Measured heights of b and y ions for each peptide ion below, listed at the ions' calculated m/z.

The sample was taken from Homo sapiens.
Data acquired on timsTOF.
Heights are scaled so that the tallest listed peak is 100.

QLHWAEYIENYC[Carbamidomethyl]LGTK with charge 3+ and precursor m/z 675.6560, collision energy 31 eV
#1 305.182,29 y(3)
#2 379.209,35 b(3)
#3 383.188,37 b(6)^2
#4 418.266,23 y(4)
#5 464.719,100 b(7)^2
#6 565.288,11 b(4)
#7 578.297,25 y(5)
#8 636.325,59 b(5)
#9 724.336,27 b(11)^2
#10 741.360,34 y(6)
#11 765.368,34 b(6)
#12 855.403,17 y(7)
#13 928.431,40 b(7)
#14 939.928,25 b(15)^2
#15 984.445,23 y(8)
#16 1041.515,4 b(8)

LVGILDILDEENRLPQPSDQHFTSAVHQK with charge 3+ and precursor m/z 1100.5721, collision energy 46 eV
#1 383.265,44 b(4)
#2 412.230,91 y(3)
#3 611.376,86 b(6)
#4 669.368,31 y(6)
#5 724.460,46 b(7)
#6 741.360,26 y(13)^2
#7 770.416,51 y(7)
#8 837.544,97 b(8)
#9 917.484,11 y(8)
#10 1288.628,67 y(22)^2
#11 1402.684,100 y(24)^2
#12 1459.226,82 y(25)^2
#13 1544.278,56 y(27)^2

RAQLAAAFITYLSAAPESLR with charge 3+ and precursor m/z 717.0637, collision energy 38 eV
#1 341.703,100 b(7)^2
#2 601.330,26 y(5)
#3 672.367,27 y(6)
#4 682.399,81 b(7)
#5 829.468,86 b(8)
#6 830.437,31 y(8)
#7 942.552,76 b(9)

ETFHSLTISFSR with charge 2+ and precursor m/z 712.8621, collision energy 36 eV
#1 378.166,63 b(3)
#2 409.219,74 y(3)
#3 496.251,46 y(4)
#4 515.225,66 b(4)
#5 602.257,59 b(5)
#6 609.336,9 y(5)
#7 710.383,33 y(6)
#8 823.467,9 y(7)
#9 910.499,53 y(8)
#10 929.473,100 b(8)
#11 1047.558,8 y(9)

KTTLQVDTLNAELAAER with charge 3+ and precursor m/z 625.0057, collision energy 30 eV
#1 331.198,36 b(3)
#2 375.199,52 y(3)
#3 393.721,30 b(7)^2
#4 437.225,33 y(8)^2
#5 444.282,42 b(4)
#6 446.236,66 y(4)
#7 557.809,47 b(10)^2
#8 559.320,42 y(5)
#9 572.340,26 b(5)
#10 593.327,34 b(11)^2
#11 671.409,14 b(6)
#12 688.362,45 y(6)
#13 759.400,49 y(7)
#14 786.436,25 b(7)
#15 873.442,100 y(8)
#16 887.483,28 b(8)
#17 1000.567,51 b(9)
#18 1114.610,24 b(10)
#19 1314.690,36 b(12)

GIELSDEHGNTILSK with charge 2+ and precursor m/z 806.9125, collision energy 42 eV
#1 234.145,70 y(2)
#2 300.155,61 b(3)
#3 347.229,58 y(3)
#4 413.239,11 b(4)
#5 460.313,100 y(4)
#6 561.361,31 y(5)
#7 615.298,40 b(6)
#8 675.404,55 y(6)
#9 732.425,53 y(7)
#10 744.341,64 b(7)
#11 869.484,61 y(8)
#12 881.400,56 b(8)
#13 938.421,54 b(9)
#14 998.527,46 y(9)
#15 1052.464,14 b(10)
#16 1113.553,58 y(10)
#17 1153.512,71 b(11)
#18 1200.585,35 y(11)
#19 1313.670,36 y(12)

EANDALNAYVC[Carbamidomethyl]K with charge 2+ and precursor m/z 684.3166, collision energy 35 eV
#1 307.143,53 y(2)
#2 406.212,100 y(3)
#3 430.157,25 b(4)
#4 501.194,13 b(5)
#5 569.275,44 y(4)
#6 614.278,15 b(6)
#7 640.312,46 y(5)
#8 754.355,96 y(6)
#9 867.439,71 y(7)
#10 938.476,49 y(8)
#11 1053.503,26 y(9)

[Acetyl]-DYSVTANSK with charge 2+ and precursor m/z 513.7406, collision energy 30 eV
#1 321.108,100 b(2)
#2 348.188,69 y(3)
#3 419.225,42 y(4)
#4 520.273,50 y(5)
#5 619.341,60 y(6)
#6 706.373,71 y(7)

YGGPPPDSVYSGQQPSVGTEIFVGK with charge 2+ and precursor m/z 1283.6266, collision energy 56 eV
#1 450.271,100 y(4)
#2 563.355,85 y(5)
#3 771.331,42 b(8)
#4 793.445,71 y(7)
#5 850.467,62 y(8)
#6 870.399,65 b(9)
#7 1133.620,15 y(11)
#8 1433.633,76 b(14)

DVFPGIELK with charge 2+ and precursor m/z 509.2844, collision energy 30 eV
#1 389.239,62 y(3)
#2 502.324,51 y(4)
#3 559.345,61 y(5)
#4 656.398,100 y(6)
#5 803.466,37 y(7)

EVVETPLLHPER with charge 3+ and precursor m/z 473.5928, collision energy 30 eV
#1 229.118,37 b(2)
#2 382.724,50 y(6)^2
#3 401.214,76 y(3)
#4 431.251,52 y(7)^2
#5 481.775,55 y(8)^2
#6 538.273,82 y(4)
#7 558.277,46 b(5)
#8 651.357,61 y(5)
#9 655.330,20 b(6)
#10 764.441,53 y(6)
#11 861.494,100 y(7)
#12 962.542,13 y(8)
#13 1091.584,27 y(9)
#14 1190.653,14 y(10)